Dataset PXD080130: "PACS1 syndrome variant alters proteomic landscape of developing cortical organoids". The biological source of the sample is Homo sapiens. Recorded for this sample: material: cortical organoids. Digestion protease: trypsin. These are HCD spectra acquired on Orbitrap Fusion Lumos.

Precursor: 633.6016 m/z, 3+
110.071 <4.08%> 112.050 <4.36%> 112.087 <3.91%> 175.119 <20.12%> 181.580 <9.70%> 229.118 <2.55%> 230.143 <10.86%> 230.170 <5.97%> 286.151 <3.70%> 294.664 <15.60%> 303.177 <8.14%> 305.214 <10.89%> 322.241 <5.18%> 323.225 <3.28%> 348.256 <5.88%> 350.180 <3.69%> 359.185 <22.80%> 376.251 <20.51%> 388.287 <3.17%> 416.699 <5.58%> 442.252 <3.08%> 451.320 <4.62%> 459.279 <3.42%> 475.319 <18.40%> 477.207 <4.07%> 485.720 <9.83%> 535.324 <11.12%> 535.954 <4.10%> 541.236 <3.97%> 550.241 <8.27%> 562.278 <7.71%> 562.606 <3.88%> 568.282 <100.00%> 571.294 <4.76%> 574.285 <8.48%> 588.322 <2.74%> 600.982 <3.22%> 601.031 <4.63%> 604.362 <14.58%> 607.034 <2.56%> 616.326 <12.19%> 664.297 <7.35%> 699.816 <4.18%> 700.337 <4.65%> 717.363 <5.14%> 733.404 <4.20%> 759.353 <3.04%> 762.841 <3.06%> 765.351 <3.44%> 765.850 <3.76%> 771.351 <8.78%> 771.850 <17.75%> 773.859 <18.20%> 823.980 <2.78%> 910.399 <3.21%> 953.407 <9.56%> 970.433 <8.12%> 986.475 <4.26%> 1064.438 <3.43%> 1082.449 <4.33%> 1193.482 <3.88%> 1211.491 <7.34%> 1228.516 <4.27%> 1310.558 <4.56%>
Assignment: [TMTpro]-AVEES[Phospho]S[Phospho]DEERQR - 99%
Mods: a TMTpro tag on the N-terminus, phosphorylation on S5 and phosphorylation on S6
Molecular formula: C63[13C]7H118N20[15N]2O35P2
Precursor mass error: +2.6 ppm
Bonds covered: 10 of 11
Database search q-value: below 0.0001
Taxon: Homo sapiens
Order taken from the database: none
Identified fragments:
110.071 <4.08%>(none) 112.050 <4.36%>(none) 112.087 <3.91%>(imm R-NH3) 175.119 <20.12%>(y1) 181.580 <9.70%>(none) 229.118 <2.55%>(none) 230.143 <10.86%>(y3²⁺) 230.170 <5.97%>(none) 286.151 <3.70%>(y2-NH3) 294.664 <15.60%>(y4²⁺) 303.177 <8.14%>(y2) 305.214 <10.89%>(intact tag) 322.241 <5.18%>(none) 323.225 <3.28%>(none) 348.256 <5.88%>(a1) 350.180 <3.69%>(y5-H2O²⁺) 359.185 <22.80%>(y5²⁺) 376.251 <20.51%>(b1) 388.287 <3.17%>(none) 416.699 <5.58%>(y6²⁺) 442.252 <3.08%>(y3-NH3) 451.320 <4.62%>(none) 459.279 <3.42%>(y3) 475.319 <18.40%>(b2) 477.207 <4.07%>(none) 485.720 <9.83%>(none) 535.324 <11.12%>(none) 535.954 <4.10%>(none) 541.236 <3.97%>(none) 550.241 <8.27%>(none) 562.278 <7.71%>(none) 562.606 <3.88%>(none) 568.282 <100.00%>(none) 571.294 <4.76%>(y4-NH3) 574.285 <8.48%>(none) 588.322 <2.74%>(y4) 600.982 <3.22%>(none) 601.031 <4.63%>(none) 604.362 <14.58%>(b3) 607.034 <2.56%>(none) 616.326 <12.19%>(none) 664.297 <7.35%>(none) 699.816 <4.18%>(none) 700.337 <4.65%>(y5-NH3) 717.363 <5.14%>(y5) 733.404 <4.20%>(b4) 759.353 <3.04%>(none) 762.841 <3.06%>(none) 765.351 <3.44%>(none) 765.850 <3.76%>(none) 771.351 <8.78%>(none) 771.850 <17.75%>(none) 773.859 <18.20%>(none) 823.980 <2.78%>(none) 910.399 <3.21%>(none) 953.407 <9.56%>(none) 970.433 <8.12%>(none) 986.475 <4.26%>(none) 1064.438 <3.43%>(none) 1082.449 <4.33%>(none) 1193.482 <3.88%>(none) 1211.491 <7.34%>(none) 1228.516 <4.27%>(none) 1310.558 <4.56%>(none)